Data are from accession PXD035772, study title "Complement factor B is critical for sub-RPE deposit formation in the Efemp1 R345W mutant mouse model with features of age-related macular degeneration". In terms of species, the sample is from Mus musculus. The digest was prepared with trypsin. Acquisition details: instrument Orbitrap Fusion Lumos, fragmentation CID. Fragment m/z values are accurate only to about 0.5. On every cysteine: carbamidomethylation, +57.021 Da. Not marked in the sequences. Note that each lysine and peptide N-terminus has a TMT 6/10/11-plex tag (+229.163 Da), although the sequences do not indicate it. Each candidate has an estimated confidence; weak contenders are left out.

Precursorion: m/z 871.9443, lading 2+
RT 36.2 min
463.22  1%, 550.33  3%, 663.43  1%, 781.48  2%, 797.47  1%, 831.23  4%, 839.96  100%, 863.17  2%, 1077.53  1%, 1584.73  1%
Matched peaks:
550.33 → y3
663.43 → y4
1077.53 → y8
463.22 → y2
Interpretation: M(ox)CENQATISSK - 90%
Precursor mass error: -0.2 ppm
Bonds covered: 4 of 10
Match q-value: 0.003
From protein: Albumin (Alb, P07724)
Protein positions: 288-298
Protein's organism: Mus musculus
Observed mass: 1741.874 Da
Termini: one end was not made by the enzyme
Order not fixed by the main ion series: M1-E3, N4-T7, S10-K11